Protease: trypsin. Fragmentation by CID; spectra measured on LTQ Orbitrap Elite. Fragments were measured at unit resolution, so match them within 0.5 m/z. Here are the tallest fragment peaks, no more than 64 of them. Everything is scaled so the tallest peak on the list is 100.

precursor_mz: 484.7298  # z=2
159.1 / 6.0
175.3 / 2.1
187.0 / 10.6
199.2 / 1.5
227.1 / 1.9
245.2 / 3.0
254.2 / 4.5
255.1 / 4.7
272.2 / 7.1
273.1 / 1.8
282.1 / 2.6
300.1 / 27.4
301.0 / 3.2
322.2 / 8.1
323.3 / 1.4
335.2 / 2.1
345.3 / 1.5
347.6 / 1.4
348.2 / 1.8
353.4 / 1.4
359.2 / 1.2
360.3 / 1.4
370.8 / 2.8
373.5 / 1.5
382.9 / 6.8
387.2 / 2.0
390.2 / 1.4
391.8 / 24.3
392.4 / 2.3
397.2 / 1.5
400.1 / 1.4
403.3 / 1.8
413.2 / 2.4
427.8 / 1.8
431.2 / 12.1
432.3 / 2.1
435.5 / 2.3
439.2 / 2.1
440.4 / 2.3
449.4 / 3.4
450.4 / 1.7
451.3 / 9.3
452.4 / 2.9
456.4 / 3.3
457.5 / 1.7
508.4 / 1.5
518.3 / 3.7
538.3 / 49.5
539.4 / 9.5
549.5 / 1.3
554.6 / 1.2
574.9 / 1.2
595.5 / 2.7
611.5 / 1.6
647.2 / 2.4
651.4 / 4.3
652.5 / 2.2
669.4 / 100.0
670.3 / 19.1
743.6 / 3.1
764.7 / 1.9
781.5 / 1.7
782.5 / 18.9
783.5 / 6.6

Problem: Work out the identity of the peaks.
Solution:
| m/z | ion |
|---|---|
| 159.1 | a2 |
| 175.3 | y1 |
| 187.0 | b2 |
| 272.2 | a3 |
| 282.1 | b3-H2O |
| 300.1 | b3 |
| 322.2 | y2 |
| 335.2 | y5^2 |
| 391.8 | y6^2 |
| 413.2 | b4-H2O |
| 431.2 | b4 |
| 432.3 | b4 isotope |
| 451.3 | y3 |
| 452.4 | y3 isotope |
| 518.3 | b5 |
| 538.3 | y4 |
| 539.4 | y4 isotope |
| 647.2 | b6 |
| 669.4 | y5 |
| 670.3 | y5 isotope |
| 782.5 | y6 |
| 783.5 | y6 isotope |

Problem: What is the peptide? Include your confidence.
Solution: DAIMSEFR
Est. probability: 99%

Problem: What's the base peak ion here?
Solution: The peak at m/z 669.4 comes from y5, that is, the last 5 residues (MSEFR), charge 1+.

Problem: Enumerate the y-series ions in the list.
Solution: y1, y2, y3, y4, y5 and y6.

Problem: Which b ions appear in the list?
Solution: b2, b3, b4, b5 and b6.

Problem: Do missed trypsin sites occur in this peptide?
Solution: None.